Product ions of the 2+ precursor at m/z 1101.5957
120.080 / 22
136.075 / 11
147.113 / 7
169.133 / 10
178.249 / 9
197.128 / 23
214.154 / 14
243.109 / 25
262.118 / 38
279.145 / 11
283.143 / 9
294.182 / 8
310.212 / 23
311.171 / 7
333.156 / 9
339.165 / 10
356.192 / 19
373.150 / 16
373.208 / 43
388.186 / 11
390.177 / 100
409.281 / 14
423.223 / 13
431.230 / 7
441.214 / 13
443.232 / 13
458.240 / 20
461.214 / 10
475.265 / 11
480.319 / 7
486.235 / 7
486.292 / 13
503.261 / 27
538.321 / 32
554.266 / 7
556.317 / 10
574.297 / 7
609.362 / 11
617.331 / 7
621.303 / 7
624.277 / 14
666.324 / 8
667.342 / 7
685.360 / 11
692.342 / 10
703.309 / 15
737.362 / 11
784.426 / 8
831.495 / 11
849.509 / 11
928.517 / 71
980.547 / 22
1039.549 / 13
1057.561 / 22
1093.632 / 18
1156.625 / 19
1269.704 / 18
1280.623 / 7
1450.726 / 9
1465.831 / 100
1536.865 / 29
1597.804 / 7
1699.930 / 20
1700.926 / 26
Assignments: 120.080 is immonium F; 136.075 is immonium Y; 147.113 is y1; 169.133 is int PV-CO; 197.128 is int PV; 243.109 is int NQ; 262.118 is b2; 310.212 is int PVL; 356.192 is int NQI; 373.150 is b3-NH3; 373.208 is y3; 390.177 is b3; 409.281 is int PVLV; 431.230 is int YAPV; 443.232 is int PTIM; 475.265 is a4; 486.235 is b4-NH3; 486.292 is y4; 503.261 is b4; 538.321 is int PVLVE; 556.317 is int PTIML; 617.331 is y5; 666.324 is b5; 737.362 is b6; 928.517 is y8; 1039.549 is y9-H2O; 1057.561 is y9; 1156.625 is y10; 1269.704 is y11; 1465.831 is y13; 1536.865 is y14; 1699.930 is y15; 1700.926 is y15 iso1
Top hit: FNQIYAPVLVEPTIMLPEK [99%]
Formula: C104H164N22O28S
Theoretical neutral mass: 2201.1806 Da
Explained intensity: 71%
Bond coverage: 13 of 18
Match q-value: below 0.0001
Order not shown by the fragments: F1-N2, P7-V8, P12-I14, P17-E18

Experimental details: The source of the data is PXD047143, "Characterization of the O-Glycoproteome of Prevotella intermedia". The sample material stems from Prevotella intermedia ATCC 25611 = DSM 20706. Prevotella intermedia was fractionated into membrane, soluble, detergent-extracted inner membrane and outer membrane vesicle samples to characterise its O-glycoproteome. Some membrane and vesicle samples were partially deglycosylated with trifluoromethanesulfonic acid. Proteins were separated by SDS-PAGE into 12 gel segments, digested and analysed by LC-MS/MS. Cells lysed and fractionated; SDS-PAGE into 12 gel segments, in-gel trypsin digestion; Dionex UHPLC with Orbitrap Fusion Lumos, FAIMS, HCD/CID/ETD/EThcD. Sample details: strain: ATCC 25611. Proteins were digested with trypsin. Source instrument: Orbitrap Fusion Lumos.